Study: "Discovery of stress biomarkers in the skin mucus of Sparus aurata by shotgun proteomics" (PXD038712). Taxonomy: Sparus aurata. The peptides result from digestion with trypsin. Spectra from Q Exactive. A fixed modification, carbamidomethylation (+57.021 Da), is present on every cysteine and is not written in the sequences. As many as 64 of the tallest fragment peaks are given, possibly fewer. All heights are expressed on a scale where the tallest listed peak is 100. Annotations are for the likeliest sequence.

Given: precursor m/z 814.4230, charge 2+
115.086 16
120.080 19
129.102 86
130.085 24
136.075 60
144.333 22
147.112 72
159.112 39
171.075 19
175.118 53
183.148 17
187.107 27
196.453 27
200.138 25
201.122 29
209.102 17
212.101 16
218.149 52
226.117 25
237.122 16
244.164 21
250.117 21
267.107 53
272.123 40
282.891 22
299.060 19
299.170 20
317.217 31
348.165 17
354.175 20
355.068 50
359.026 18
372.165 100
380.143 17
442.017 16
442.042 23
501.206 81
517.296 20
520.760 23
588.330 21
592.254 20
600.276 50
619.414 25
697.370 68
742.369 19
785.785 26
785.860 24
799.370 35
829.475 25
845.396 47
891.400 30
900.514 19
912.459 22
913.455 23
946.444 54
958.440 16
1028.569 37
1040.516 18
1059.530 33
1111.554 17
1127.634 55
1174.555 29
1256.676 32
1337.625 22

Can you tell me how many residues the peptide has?
15 amino acid residues.

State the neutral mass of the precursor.
Neutral mass = 2 × (m/z − 1.00728) = 1626.831 Da.

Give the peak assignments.
372.165 b3 | 129.102 y1-18 | 501.206 b4 | 147.112 y1 | 697.370 y13^2 | 136.075 imm(Y) | 1127.634 y11 | 267.107 internal-HE | 218.149 y2 | 600.276 b5 | 272.123 internal-AAE | 1028.569 y10 | 799.370 b7 | 1256.676 y12 | 317.217 y3 | 201.122 y2-17 | 200.138 y2-18 | 829.475 y8 | 130.085 y1-17 | 520.760 b9^2 | 913.455 b8+i | 912.459 b8 | 588.330 y6 | 517.296 y5 | 299.170 internal-VQA | 900.514 y9 | 1040.516 b9 | 1111.554 b10 | 209.102 internal-AH

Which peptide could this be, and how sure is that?
YAHEVQALQAAEVAK - 99%
Likely co-fragmented peptide: STTYDITPEETVDR/2 at m/z 813.88, with 175.118 y1 | 845.396 y7 | 946.444 y8 | 1059.530 y9 | 1174.555 y10